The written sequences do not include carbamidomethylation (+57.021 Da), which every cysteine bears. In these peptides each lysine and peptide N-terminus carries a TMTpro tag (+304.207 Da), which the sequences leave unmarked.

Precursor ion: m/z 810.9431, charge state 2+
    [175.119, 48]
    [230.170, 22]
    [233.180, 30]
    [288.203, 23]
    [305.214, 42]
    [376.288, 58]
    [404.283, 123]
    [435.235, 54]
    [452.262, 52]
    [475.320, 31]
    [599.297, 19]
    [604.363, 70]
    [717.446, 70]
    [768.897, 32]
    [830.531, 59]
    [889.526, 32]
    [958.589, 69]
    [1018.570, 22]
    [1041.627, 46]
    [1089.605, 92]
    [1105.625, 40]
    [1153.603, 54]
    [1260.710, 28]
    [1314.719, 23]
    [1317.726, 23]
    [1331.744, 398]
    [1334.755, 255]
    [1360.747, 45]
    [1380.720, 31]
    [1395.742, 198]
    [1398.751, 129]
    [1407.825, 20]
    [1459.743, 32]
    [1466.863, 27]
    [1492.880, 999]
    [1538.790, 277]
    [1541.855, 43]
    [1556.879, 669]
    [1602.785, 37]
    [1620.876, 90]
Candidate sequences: {"VAEILQM(+15.99)PPM(+15.99)R": 0.90}
PTMs: oxidation on M7 and oxidation on M10; Formula: C64[13C]7H122N16[15N]2O20S2; Error: +1.0 ppm; Share of listed intensity explained: 20%; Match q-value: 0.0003
Labelled peaks:
    [175.119, 48] y1+
    [230.170, 22] ?
    [233.180, 30] ?
    [288.203, 23] ?
    [305.214, 42] cleaved tag
    [376.288, 58] a1+
    [404.283, 123] b1+
    [435.235, 54] ?
    [452.262, 52] y4-CH4SO+
    [475.320, 31] b2+
    [599.297, 19] y5-CH4SO+
    [604.363, 70] b3+
    [717.446, 70] b4+
    [768.897, 32] ?
    [830.531, 59] b5+
    [889.526, 32] ?
    [958.589, 69] b6+
    [1018.570, 22] ?
    [1041.627, 46] b7-CH4SO+
    [1089.605, 92] ?
    [1105.625, 40] b7+
    [1153.603, 54] y10-CH4SO+
    [1260.710, 28] ?
    [1314.719, 23] ?
    [1317.726, 23] ?
    [1331.744, 398] ?
    [1334.755, 255] ?
    [1360.747, 45] ?
    [1380.720, 31] ?
    [1395.742, 198] ?
    [1398.751, 129] ?
    [1407.825, 20] ?
    [1459.743, 32] ?
    [1466.863, 27] ?
    [1492.880, 999] ?
    [1538.790, 277] ?
    [1541.855, 43] ?
    [1556.879, 669] ?
    [1602.785, 37] ?
    [1620.876, 90] prec+

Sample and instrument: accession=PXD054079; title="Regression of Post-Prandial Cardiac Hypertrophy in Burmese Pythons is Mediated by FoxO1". This sample is of Python bivittatus origin. Sample details: material: heart ventricle tissue; mixed: pooled feeding timepoints (TMT multiplex). Digest: trypsin. The instrument in this experiment was Q Exactive HF-X. Charge deconvolution was applied to those fragments whose charge was readable.